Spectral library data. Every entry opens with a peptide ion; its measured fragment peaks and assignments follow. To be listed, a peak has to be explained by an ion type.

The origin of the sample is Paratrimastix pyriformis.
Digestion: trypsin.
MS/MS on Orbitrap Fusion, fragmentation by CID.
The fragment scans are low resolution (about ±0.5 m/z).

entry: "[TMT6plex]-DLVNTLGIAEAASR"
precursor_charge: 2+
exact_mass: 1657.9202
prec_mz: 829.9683
MZ: [345.26, 404.24, 405.20, 430.29, 458.35, 459.37, 529.23, 557.32, 604.36, 605.24, 671.31, 717.42, 754.25, 772.44, 773.40, 774.23, 867.40, 868.48, 885.45, 942.52, 988.58, 1055.71, 1102.68, 1126.64, 1201.80, 1255.82, 1314.81]
height: [100, 58, 20, 21, 84, 24, 31, 83, 39, 18, 58, 14, 15, 53, 29, 82, 25, 28, 38, 51, 29, 44, 83, 14, 35, 27, 29]
annotation: ["b1", "y4", "y4 M+1", "a2", "b2", "b2 M+1", "a3", "b3", "y6", "y6 M+1", "b4", "y7", "b5-H2O", "b5", "b5 M+1", "y8", "b6-H2O", "b6-NH3", "b6", "b7", "y10", "b8", "y11", "b9", "y12", "b10", "y13"]
How sure: 99%

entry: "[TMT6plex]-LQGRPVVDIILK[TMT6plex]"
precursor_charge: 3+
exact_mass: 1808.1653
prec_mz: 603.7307
MZ: [376.36, 377.31, 489.37, 548.08, 595.38, 597.99, 661.17, 667.40, 668.41, 669.97, 715.54, 716.57, 734.25, 830.52]
height: [9, 2, 12, 100, 3, 2, 9, 4, 1, 2, 28, 11, 6, 3]
annotation: ["y1", "y1 M+1", "y2", "b8 2+", "b9-H2O 2+", "prec-H2O 3+", "b10 2+ or y10-H2O 2+", "b4-NH3", "b4-NH3 M+1", "y10 2+", "y4", "y4 M+1", "y11 2+", "y5"]
How sure: 99%

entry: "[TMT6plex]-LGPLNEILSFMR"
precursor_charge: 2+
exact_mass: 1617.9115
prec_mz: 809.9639
MZ: [343.28, 400.20, 540.16, 766.43, 801.34, 853.43, 895.43, 966.47, 1009.63, 1079.71, 1219.74, 1276.73]
height: [28, 24, 26, 27, 61, 38, 13, 33, 22, 18, 49, 100]
annotation: ["b1", "b2", "y4", "y6", "prec-H2O 2+", "b6", "y7", "b7", "y8", "b8", "y10", "y11"]
How sure: 99%

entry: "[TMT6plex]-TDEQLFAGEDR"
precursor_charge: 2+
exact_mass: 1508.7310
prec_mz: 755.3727
MZ: [273.17, 290.22, 331.31, 446.28, 447.10, 459.11, 476.26, 530.18, 547.22, 575.24, 675.37, 677.31, 694.31, 703.32, 746.50, 788.48, 807.45, 816.48, 918.47, 935.42, 936.30, 963.65, 1034.68, 1046.56, 1064.56, 1065.47, 1091.61, 1179.63, 1180.57, 1335.82]
height: [6, 38, 13, 92, 7, 9, 11, 7, 26, 32, 5, 12, 27, 49, 100, 12, 19, 66, 11, 42, 7, 61, 59, 16, 97, 9, 14, 28, 6, 100]
annotation: ["y2-NH3", "y2", "b1", "b2", "b2 M+1", "y4-NH3 or y8-H2O 2+", "y4", "y5-NH3", "y5", "b3", "a4", "y6-NH3", "y6", "b4", "prec-H2O 2+", "a5", "y7", "b5", "y8-NH3", "y8", "y8 M+1", "b6", "b7", "y9-H2O", "y9", "y9 M+1", "b8", "y10", "y10 M+1", "b10"]
How sure: 99%